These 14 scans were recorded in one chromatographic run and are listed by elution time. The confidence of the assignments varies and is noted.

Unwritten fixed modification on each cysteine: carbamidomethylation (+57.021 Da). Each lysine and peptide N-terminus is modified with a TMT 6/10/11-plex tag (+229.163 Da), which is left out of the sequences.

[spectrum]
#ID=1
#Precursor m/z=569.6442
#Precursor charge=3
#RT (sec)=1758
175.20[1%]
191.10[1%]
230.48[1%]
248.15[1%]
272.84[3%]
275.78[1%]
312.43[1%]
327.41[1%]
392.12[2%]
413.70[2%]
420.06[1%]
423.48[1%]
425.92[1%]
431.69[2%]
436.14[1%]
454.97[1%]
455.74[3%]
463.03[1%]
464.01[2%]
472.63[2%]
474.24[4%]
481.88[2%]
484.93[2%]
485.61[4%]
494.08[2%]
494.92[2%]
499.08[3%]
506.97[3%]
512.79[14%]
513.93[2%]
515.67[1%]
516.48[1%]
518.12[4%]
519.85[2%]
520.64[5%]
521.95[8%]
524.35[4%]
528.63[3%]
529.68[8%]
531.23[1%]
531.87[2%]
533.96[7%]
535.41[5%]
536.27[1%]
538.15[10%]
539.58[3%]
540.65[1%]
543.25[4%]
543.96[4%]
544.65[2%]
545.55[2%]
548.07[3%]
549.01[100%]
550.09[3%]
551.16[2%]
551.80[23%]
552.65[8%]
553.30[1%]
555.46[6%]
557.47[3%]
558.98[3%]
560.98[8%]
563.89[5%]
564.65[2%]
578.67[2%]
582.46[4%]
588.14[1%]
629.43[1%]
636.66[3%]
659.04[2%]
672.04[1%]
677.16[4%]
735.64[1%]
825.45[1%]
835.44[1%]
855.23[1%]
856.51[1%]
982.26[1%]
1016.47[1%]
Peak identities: no assignments
Best match: not identified
Neutral mass: 1705.911 Da

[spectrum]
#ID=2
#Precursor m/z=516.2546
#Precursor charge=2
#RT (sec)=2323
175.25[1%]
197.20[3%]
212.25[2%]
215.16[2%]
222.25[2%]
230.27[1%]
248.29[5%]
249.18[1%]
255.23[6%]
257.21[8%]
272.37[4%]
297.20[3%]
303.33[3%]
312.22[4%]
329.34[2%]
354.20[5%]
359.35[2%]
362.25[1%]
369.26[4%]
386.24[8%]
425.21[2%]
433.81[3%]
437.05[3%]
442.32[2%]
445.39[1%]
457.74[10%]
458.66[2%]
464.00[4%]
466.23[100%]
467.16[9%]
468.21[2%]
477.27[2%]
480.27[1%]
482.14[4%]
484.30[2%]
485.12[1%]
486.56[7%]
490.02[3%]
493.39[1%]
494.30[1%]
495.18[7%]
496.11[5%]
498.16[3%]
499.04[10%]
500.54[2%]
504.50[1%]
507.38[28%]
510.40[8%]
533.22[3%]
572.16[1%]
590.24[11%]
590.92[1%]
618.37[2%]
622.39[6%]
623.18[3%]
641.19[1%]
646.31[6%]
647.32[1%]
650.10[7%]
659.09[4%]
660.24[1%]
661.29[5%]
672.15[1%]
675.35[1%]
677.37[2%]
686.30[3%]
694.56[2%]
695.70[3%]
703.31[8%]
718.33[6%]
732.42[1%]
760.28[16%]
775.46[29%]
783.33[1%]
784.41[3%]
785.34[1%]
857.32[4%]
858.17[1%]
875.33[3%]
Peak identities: no assignments
Best match: none found
Neutral mass: 1030.495 Da

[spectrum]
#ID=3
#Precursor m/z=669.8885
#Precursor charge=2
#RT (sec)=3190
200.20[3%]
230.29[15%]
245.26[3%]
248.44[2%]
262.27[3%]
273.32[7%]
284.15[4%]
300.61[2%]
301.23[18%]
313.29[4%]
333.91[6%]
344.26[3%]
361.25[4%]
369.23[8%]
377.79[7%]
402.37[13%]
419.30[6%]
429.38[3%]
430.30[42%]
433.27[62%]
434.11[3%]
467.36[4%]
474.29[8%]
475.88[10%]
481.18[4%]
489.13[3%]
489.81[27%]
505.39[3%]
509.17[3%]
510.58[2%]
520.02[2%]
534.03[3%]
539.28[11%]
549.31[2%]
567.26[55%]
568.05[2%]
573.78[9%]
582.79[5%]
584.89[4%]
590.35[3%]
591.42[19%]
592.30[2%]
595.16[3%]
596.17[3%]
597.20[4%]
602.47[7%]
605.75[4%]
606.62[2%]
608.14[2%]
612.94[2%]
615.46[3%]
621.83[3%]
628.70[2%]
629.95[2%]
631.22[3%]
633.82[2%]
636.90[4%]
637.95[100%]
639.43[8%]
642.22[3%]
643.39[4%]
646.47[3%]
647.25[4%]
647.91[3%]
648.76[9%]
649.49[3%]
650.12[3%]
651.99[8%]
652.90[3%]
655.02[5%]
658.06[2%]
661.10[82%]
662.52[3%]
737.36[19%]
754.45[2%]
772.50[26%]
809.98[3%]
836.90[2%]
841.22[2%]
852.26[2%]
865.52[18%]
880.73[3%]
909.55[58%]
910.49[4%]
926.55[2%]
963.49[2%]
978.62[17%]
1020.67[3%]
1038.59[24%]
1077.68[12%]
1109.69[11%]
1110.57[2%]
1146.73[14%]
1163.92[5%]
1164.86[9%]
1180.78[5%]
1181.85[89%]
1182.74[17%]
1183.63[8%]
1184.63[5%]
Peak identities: no assignments
Best match: unknown
Neutral mass: 1337.762 Da

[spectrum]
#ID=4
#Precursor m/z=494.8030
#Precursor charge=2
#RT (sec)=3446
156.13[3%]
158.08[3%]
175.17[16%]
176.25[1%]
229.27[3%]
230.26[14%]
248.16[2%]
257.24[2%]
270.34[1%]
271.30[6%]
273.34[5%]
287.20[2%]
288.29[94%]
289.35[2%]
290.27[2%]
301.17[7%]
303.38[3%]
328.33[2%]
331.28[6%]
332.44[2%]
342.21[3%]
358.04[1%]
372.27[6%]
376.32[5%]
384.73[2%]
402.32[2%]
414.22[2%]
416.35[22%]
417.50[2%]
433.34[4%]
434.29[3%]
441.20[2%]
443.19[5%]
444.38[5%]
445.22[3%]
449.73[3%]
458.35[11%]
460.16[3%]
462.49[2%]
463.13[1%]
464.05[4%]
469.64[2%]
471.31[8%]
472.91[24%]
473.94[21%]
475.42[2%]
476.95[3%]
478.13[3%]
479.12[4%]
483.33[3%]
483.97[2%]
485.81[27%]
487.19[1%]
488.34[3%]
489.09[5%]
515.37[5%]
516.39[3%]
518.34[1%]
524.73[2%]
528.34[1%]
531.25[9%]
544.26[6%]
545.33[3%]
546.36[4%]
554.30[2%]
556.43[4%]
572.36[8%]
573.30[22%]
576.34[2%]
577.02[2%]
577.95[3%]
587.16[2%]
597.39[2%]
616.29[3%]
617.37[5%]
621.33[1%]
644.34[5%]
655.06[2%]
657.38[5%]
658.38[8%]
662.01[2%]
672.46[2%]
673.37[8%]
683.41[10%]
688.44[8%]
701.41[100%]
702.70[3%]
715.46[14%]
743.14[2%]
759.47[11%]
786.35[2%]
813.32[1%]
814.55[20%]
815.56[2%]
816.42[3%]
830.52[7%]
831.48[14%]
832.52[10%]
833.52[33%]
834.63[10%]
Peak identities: 158.08 -> y1-NH3, 175.17 -> y1, 288.29 -> y2, 301.17 -> b1, 372.27 -> b2, 471.31 -> b3, 485.81 -> precursor-H2O++, 554.30 -> b4-H2O, 572.36 -> b4, 617.37 -> y5, 683.41 -> b5-H2O, 688.44 -> y6, 701.41 -> b5, 814.55 -> b6, 815.56 -> b6 isotope
Best match: AAVTELR
Confidence in the match: 85%
Alternatives: another sequence or form (confidence 15%)
Organism: Paratrimastix pyriformis
Neutral mass: 987.591 Da

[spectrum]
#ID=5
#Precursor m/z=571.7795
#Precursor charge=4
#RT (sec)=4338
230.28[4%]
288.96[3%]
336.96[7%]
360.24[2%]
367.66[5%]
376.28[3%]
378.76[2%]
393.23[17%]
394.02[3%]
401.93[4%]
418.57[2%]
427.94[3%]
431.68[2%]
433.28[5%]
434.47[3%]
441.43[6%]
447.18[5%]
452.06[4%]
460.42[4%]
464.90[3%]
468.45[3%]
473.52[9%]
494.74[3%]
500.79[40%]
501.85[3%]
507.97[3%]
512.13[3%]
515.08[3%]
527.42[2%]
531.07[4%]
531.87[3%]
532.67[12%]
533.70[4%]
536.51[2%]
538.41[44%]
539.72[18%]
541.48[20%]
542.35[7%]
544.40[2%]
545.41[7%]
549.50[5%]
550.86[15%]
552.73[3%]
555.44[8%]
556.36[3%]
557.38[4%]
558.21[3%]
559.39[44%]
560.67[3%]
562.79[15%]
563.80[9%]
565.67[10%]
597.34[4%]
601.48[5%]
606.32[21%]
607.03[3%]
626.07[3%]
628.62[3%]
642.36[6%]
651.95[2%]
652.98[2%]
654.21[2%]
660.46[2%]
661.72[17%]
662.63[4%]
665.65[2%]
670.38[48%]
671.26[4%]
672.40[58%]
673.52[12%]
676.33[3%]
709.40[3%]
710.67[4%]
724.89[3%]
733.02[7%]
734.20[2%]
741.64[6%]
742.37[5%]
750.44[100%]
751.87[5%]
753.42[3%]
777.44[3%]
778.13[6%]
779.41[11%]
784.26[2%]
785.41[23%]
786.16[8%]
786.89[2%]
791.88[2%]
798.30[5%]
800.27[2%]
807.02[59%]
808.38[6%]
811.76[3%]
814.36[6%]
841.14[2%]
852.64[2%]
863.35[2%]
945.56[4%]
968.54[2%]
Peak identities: 393.23 -> b5++, 473.52 -> b6++, 500.79 -> y11+++, 538.41 -> y12+++, 541.48 -> b3-H2O or y8++, 559.39 -> b3, 606.32 -> y9++, 670.38 -> y10++, 672.40 -> b4, 673.52 -> b4 isotope, 750.44 -> y11++, 785.41 -> b5, 807.02 -> y12++, 945.56 -> b6
Best match: ETVILCQEFDEHNHQR
Confidence in the match: 95%
Organism: Paratrimastix pyriformis
Neutral mass: 2283.089 Da

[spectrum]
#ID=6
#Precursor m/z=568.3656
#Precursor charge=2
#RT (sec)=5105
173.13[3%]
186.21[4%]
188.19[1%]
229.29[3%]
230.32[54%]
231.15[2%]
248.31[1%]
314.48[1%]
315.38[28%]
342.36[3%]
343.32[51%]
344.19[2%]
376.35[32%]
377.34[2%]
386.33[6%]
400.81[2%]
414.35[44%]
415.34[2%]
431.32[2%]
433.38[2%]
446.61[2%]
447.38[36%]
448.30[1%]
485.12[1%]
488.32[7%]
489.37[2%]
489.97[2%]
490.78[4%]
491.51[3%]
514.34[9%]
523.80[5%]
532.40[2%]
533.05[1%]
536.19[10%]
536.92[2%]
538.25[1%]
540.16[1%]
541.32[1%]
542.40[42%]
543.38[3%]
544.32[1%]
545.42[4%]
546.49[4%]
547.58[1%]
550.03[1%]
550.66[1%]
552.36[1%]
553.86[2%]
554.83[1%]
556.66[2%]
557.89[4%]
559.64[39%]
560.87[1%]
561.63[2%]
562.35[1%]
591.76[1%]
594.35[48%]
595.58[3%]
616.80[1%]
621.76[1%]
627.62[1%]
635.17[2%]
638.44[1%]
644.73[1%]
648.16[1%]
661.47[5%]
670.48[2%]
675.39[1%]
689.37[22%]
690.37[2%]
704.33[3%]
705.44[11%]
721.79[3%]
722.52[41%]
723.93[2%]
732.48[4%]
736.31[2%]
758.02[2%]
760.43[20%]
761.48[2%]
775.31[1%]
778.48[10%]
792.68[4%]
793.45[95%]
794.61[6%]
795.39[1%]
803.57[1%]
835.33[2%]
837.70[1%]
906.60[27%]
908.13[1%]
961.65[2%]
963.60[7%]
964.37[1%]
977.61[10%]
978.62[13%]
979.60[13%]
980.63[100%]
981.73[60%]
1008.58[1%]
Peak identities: no assignments
Best match: unknown
Neutral mass: 1134.717 Da

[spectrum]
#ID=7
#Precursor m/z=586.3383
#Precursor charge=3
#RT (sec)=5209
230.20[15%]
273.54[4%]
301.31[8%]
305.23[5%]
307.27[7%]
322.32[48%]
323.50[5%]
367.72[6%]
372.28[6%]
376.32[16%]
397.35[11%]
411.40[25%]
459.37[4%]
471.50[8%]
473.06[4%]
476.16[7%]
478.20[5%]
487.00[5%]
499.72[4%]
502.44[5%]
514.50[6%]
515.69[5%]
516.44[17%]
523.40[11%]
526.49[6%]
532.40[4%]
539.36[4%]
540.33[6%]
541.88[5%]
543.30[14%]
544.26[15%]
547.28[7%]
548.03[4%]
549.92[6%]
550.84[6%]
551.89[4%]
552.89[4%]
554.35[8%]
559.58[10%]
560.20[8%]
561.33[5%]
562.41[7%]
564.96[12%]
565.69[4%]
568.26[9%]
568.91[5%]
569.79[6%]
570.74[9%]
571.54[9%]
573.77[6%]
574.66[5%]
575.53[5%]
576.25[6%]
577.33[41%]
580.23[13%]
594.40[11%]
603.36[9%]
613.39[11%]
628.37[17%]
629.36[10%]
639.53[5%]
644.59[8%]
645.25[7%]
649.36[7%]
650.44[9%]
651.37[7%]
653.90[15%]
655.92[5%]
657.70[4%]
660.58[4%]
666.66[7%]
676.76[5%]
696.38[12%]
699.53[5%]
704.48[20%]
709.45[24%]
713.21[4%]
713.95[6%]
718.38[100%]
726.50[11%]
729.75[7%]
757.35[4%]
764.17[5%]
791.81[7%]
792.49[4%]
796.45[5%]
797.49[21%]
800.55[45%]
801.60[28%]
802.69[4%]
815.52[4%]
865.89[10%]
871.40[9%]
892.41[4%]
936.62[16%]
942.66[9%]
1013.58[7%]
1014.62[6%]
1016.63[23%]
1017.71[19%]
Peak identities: 322.32 -> y2, 411.40 -> b3++ or y7-H2O++, 516.44 -> b5++, 559.58 -> a1, 560.20 -> b6++, 603.36 -> b7++, 639.53 -> y5, 653.90 -> b8++, 709.45 -> y6-NH3 or b9-H2O++, 718.38 -> b9++, 726.50 -> y6, 936.62 -> y8
Best match: KFSPLSSTEFR
Confidence in the match: 90%
Organism: Paratrimastix pyriformis
Neutral mass: 1755.993 Da

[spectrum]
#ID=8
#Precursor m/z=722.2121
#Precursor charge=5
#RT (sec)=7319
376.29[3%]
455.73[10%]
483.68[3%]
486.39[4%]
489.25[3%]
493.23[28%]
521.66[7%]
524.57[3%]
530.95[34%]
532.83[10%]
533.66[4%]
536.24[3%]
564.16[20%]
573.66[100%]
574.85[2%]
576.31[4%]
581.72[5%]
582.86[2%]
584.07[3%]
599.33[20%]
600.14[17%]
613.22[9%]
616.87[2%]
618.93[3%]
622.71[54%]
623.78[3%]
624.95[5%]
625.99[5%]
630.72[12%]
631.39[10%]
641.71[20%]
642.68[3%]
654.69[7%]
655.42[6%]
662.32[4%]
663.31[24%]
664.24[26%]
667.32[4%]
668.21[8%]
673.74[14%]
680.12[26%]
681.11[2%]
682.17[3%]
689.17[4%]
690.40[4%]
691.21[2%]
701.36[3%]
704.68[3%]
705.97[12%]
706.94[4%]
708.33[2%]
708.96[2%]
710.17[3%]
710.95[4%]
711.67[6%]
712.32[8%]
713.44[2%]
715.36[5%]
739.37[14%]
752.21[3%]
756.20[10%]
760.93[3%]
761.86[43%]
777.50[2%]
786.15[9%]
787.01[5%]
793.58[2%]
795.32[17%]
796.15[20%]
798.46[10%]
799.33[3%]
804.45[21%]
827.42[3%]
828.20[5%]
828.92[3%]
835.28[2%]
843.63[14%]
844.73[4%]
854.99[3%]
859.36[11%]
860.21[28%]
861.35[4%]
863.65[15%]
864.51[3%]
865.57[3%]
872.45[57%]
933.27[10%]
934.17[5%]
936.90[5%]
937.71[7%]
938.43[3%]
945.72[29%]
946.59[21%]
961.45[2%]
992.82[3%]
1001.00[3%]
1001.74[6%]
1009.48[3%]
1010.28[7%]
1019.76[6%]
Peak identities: 376.29 -> y1, 532.83 -> b5++, 599.33 -> y9++, 641.71 -> b13+++, 761.86 -> b16+++, 786.15 -> y12++, 804.45 -> b17+++, 843.63 -> y13++, 872.45 -> y14++, 933.27 -> b12++, 945.72 -> y15++
Best match: ILHNKPMALIQFGDNMQANTALTHLK
Confidence in the match: 85%
Alternatives: another sequence or form (confidence 15%)
Organism: Paratrimastix pyriformis
Neutral mass: 3606.024 Da

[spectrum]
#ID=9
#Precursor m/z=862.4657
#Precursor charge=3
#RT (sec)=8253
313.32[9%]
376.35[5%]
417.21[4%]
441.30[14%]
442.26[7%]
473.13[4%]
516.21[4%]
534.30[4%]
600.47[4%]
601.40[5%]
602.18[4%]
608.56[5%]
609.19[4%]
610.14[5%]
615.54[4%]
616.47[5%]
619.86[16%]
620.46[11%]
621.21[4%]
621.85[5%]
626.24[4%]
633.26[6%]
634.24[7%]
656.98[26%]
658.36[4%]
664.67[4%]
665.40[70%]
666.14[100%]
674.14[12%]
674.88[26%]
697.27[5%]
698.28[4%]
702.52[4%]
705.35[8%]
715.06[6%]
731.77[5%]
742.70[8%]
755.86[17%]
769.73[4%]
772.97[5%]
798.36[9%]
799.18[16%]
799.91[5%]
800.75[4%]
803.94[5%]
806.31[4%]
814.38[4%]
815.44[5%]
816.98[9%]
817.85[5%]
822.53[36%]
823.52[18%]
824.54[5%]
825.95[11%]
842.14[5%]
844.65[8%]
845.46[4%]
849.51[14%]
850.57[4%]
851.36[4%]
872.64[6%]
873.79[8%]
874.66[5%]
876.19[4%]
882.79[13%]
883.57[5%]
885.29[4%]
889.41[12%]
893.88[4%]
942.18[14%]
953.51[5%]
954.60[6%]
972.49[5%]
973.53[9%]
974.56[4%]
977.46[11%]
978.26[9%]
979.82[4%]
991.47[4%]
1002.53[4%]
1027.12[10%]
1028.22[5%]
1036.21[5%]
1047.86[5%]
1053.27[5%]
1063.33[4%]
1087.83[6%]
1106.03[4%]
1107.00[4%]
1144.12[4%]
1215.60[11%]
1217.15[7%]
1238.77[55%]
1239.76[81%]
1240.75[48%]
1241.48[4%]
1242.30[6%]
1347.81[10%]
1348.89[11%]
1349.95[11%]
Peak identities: no assignments
Best match: unassigned
Neutral mass: 2584.375 Da

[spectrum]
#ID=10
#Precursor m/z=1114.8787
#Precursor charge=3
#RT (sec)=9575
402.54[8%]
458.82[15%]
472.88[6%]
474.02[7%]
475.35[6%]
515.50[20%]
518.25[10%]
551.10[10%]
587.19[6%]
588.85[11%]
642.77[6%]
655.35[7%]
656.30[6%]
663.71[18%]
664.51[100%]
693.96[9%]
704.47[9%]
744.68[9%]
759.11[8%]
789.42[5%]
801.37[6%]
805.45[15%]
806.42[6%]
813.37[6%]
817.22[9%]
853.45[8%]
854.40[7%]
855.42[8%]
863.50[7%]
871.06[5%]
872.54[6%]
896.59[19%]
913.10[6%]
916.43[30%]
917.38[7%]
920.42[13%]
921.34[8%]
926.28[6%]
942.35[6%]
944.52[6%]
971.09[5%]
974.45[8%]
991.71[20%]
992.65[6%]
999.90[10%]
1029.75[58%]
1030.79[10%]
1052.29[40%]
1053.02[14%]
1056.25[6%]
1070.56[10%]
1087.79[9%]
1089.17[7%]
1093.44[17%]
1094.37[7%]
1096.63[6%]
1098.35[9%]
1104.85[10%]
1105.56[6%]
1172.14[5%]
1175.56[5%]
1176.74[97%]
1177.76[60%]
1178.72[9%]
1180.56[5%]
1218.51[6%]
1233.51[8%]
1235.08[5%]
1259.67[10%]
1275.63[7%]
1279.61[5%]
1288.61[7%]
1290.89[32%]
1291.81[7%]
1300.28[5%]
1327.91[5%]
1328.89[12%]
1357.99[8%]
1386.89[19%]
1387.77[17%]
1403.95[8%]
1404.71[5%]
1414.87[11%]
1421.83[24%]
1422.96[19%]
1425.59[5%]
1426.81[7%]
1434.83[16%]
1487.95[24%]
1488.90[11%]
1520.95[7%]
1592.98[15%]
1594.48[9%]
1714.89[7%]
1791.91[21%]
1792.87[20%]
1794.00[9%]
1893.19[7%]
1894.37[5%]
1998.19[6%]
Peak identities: no assignments
Best match: no peptide assigned
Neutral mass: 3341.614 Da

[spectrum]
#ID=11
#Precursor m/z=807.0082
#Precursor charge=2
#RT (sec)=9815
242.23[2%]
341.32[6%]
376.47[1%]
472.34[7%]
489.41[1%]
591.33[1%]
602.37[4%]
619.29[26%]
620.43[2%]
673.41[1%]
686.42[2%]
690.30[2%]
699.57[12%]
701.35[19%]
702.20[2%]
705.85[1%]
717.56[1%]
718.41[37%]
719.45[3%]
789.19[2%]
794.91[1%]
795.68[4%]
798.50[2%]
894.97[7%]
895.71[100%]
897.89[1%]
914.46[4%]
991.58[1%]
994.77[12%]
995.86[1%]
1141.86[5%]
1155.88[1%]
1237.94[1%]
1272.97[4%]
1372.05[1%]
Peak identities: 472.34 -> y2-NH3, 602.37 -> y3, 699.57 -> y4, 701.35 -> b5, 702.20 -> b5 isotope, 914.46 -> b7
Best match: AATDLNVPILK
Confidence in the match: 70%
Alternatives: another sequence or form (confidence 30%)
Neutral mass: 1612.002 Da

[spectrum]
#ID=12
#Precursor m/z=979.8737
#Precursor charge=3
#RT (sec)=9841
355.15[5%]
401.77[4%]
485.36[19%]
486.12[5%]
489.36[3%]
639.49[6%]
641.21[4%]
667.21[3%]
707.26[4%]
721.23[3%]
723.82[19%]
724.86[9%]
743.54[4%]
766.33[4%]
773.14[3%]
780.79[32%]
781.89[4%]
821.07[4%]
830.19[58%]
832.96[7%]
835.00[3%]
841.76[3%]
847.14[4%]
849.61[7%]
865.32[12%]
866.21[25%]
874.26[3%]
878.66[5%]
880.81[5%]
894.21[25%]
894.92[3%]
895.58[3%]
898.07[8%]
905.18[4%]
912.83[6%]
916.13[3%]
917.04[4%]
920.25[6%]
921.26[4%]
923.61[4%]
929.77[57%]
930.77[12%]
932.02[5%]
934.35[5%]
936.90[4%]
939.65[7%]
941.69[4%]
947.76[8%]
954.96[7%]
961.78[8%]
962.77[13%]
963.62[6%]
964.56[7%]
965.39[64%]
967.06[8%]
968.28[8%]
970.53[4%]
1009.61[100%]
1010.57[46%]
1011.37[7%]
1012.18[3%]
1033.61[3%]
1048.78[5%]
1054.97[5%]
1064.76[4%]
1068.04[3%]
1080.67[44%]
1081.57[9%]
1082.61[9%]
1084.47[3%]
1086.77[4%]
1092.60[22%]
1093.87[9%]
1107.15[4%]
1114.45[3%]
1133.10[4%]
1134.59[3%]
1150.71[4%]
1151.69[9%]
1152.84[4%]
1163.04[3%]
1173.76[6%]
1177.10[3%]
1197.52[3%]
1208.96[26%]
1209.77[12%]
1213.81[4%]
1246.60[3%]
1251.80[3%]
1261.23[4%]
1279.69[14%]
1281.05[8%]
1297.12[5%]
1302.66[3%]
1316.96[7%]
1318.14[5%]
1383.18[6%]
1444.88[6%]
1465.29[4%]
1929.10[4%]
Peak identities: 485.36 -> b3, 639.49 -> b5, 723.82 -> b13++, 780.79 -> b14++, 821.07 -> b15-H2O++, 830.19 -> b15++, 849.61 -> b7, 865.32 -> b16++, 894.21 -> b17++, 923.61 -> y18++, 929.77 -> b18++, 964.56 -> b8, 965.39 -> b19++, 1009.61 -> y8, 1010.57 -> y8 isotope, 1080.67 -> y9, 1081.57 -> y9 isotope, 1092.60 -> b9 or y21-H2O++, 1151.69 -> y10, 1152.84 -> y10 isotope, 1279.69 -> y12, 1929.10 -> b19
Best match: LAAPGPIDQPAADLVAGAAPYYNALLR
Confidence in the match: 90%
Organism: Paratrimastix pyriformis
Neutral mass: 2936.599 Da

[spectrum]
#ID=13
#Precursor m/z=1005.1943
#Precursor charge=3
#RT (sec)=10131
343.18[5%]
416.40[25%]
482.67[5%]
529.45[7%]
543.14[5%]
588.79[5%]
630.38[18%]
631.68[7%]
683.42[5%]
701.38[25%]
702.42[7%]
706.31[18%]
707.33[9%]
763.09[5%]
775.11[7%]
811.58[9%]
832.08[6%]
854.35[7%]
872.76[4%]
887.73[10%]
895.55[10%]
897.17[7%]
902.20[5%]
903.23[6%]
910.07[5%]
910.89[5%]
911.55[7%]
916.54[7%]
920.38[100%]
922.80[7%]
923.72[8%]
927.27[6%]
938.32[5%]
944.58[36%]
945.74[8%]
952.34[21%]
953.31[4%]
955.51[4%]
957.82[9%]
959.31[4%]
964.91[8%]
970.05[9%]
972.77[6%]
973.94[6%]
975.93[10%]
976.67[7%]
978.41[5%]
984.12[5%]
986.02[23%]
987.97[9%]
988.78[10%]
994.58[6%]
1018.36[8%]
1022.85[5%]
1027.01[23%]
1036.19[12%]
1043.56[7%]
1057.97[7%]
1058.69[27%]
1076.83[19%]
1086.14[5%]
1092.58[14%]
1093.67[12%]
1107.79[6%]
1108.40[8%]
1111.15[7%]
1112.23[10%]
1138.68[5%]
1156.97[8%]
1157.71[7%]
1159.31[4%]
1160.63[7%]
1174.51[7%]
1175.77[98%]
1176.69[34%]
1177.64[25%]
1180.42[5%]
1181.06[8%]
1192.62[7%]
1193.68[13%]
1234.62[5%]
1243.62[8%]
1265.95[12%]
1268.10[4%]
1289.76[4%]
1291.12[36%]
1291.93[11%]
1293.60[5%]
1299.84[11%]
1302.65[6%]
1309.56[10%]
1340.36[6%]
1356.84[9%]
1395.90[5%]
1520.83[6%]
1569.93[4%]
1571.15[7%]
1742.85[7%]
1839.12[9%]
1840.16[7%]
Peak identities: 416.40 -> y3, 529.45 -> y4, 630.38 -> y5, 683.42 -> y6-H2O, 701.38 -> y6, 702.42 -> y6 isotope, 706.31 -> b5, 707.33 -> b5 isotope, 887.73 -> y7, 916.54 -> b7, 920.38 -> y16++, 944.58 -> y8, 945.74 -> y8 isotope, 986.02 -> b16++, 1043.56 -> y9, 1058.69 -> b8-H2O, 1076.83 -> b8, 1138.68 -> y10-H2O, 1156.97 -> y10 or b19++, 1175.77 -> b9, 1176.69 -> b9 isotope, 1291.12 -> b22-H2O++, 1299.84 -> b22++, 1569.93 -> b13, 1839.12 -> y16, 1840.16 -> y16 isotope
Best match: GAQGYPLCVPPEACQLVGWATLLQR
Confidence in the match: 99%
Organism: Paratrimastix pyriformis
Neutral mass: 3012.561 Da

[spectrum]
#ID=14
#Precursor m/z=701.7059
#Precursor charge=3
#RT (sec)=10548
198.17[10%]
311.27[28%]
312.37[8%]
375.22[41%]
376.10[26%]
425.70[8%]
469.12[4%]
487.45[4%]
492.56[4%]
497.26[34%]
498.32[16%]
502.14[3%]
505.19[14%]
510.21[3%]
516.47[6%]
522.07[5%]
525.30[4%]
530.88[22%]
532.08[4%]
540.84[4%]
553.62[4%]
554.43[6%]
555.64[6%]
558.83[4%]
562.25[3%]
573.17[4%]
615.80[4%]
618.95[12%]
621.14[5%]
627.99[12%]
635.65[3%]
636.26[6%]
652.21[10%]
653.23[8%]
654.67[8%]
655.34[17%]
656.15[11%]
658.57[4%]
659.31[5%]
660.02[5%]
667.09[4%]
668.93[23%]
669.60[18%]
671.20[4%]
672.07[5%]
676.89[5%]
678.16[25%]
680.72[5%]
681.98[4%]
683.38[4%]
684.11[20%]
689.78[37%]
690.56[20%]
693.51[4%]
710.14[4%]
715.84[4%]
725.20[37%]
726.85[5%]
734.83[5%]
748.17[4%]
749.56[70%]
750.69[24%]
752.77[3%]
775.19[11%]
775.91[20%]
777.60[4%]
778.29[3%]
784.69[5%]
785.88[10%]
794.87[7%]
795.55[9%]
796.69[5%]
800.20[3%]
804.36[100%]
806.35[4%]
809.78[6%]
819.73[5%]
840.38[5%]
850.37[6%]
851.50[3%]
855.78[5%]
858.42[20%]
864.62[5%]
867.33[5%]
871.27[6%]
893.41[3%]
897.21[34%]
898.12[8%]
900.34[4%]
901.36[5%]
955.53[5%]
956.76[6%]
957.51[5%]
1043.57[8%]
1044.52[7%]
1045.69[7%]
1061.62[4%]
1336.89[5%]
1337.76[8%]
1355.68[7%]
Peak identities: no assignments
Best match: none found
Neutral mass: 2102.096 Da

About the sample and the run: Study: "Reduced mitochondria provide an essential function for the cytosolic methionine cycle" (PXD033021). This sample is of Paratrimastix pyriformis origin. The sample: material: cells; tmt channels: differential centrifugation subcellular fractions (LOPIT). Digest: trypsin. The instrument was Orbitrap Fusion, and the fragmentation method was CID. Fragments were measured at unit resolution, so match them within 0.5 m/z.